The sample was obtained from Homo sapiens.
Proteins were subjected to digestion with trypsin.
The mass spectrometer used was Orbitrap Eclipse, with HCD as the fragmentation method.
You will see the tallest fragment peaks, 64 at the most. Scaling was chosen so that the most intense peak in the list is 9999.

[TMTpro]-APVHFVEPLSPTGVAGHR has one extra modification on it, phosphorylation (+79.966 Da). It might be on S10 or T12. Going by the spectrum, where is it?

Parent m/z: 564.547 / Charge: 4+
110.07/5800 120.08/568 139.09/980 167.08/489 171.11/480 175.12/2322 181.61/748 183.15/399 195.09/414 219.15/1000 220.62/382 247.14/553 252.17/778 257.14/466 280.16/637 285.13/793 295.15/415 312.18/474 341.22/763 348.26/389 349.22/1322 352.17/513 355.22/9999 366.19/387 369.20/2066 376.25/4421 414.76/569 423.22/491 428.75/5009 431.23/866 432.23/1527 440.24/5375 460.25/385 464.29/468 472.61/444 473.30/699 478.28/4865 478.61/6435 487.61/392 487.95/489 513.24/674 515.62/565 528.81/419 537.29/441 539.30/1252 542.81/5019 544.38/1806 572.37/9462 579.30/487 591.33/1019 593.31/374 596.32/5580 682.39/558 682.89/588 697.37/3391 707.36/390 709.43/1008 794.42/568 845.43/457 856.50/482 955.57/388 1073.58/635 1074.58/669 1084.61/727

The site is S10: [TMTpro]-APVHFVEPLS[Phospho]PTGVAGHR. The fragment evidence, y7 at 697.37 and y8 at 794.42, agrees with S10 but not with T12.

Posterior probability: 0.99
Labelled peaks:
- 110.07: imm. H
- 120.08: imm. F
- 171.11: int(VA)
- 175.12: y1
- 195.09: int(GH)
- 219.15: int(FV-CO)
- 220.62: y4++
- 247.14: int(FV)
- 257.14: int(HF-CO)
- 285.13: int(HF)
- 295.15: y2-NH3
- 312.18: y2
- 348.26: a1
- 352.17: y3-NH3
- 355.22: b4++
- 369.20: y3
- 376.25: b1
- 428.75: b5++
- 432.23: y9-H3PO4++
- 440.24: y4
- 473.30: b2
- 478.28: b6++
- 513.24: int(HFVE)
- 537.29: y11-H3PO4++
- 539.30: y5
- 542.81: b7++
- 544.38: a3
- 572.37: b3
- 579.30: y6-NH3
- 591.33: b8++
- 596.32: y6
- 682.39: b10-H3PO4++
- 682.89: b10-H3PO4++ 13C
- 697.37: y7
- 709.43: b4
- 794.42: y8
- 856.50: b5
- 955.57: b6
- 1073.58: y11-H3PO4
- 1074.58: y11-H3PO4 13C
- 1084.61: b7